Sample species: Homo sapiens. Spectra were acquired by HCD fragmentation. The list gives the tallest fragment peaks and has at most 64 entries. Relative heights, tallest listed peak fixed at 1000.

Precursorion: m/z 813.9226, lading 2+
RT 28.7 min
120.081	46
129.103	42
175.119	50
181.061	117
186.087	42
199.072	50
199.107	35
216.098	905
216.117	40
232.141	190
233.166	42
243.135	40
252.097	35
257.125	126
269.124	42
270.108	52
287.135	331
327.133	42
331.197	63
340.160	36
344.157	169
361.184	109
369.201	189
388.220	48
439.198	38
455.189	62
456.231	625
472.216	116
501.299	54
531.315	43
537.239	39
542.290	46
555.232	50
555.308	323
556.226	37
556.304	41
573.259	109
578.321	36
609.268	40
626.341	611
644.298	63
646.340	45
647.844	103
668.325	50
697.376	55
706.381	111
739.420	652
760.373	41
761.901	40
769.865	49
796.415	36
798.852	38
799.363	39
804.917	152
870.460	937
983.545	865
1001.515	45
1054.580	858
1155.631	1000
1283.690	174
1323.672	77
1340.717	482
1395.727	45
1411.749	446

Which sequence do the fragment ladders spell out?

A neutral mass of 1625.831 Da follows from the precursor at m/z 813.9226 with charge 2+.

Here is the y series, read from the C-terminus and starting from water plus a proton (19.018):
y1 175.119: +156.101 = R
y2 232.141: +57.022 = G
y3 369.201: +137.060 = H
y4 456.231: +87.030 = S
y5 555.308: +99.077 = V
y6 626.341: +71.033 = A
y7 739.420: +113.079 = L/I
y8 870.460: +131.040 = M
y9 983.545: +113.085 = L/I
y10 1054.580: +71.035 = A
y11 1155.631: +101.051 = T
y12 1283.690: +128.059 = Q
y13 1340.717: +57.027 = G
y14 1411.749: +71.032 = A
Going from the last y ion to the whole peptide (MH+): 215.09 = a gap, perhaps N + T, or Q + S

From a start of one proton (1.007), the b ions read from the N-terminal end:
b2 216.098: +215.091 = a gap, perhaps N + T, or Q + S
b3 287.135: +71.037 = A
b4 344.157: +57.022 = G
b5 472.216: +128.059 = Q
b6 573.259: +101.043 = T
b7 644.298: +71.039 = A
b ion 1001.515: +357.217 = a stretch that the mass alone does not identify

Reading, N- to C-terminus: (215.091 Da)AGQTALMLAVSHGR (unresolved stretches are given as masses). Read L as L or I.

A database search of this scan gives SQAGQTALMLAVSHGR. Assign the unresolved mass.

215.091 = SQ (calculated 215.091)
The whole peptide comes to 1625.831 Da, against 1625.831 measured.

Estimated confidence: 0.99
Peak annotations: y11 (1155.63), y8 (870.46), b2 (216.10), y9 (983.55), y10 (1054.58), y7 (739.42), y4 (456.23), y6 (626.34), y13 (1340.72), y14 (1411.75), b3 (287.14), y5 (555.31), y2 (232.14), y3 (369.20), y12 (1283.69), b4 (344.16), parent-H2O^2 (804.92), int(QAG) (257.13), b5 (472.22), y14^2 (706.38), b6 (573.26), y13-NH3 (1323.67), b7 (644.30), b5-NH3 (455.19), y14-H2O^2 (697.38), b3-NH3 (270.11), y1 (175.12), b2-NH3 (199.07), b10 (1001.52), b3-H2O (269.12), b4-NH3 (327.13), int(GQ) (186.09), y15-NH3^2 (761.90), y11^2 (578.32)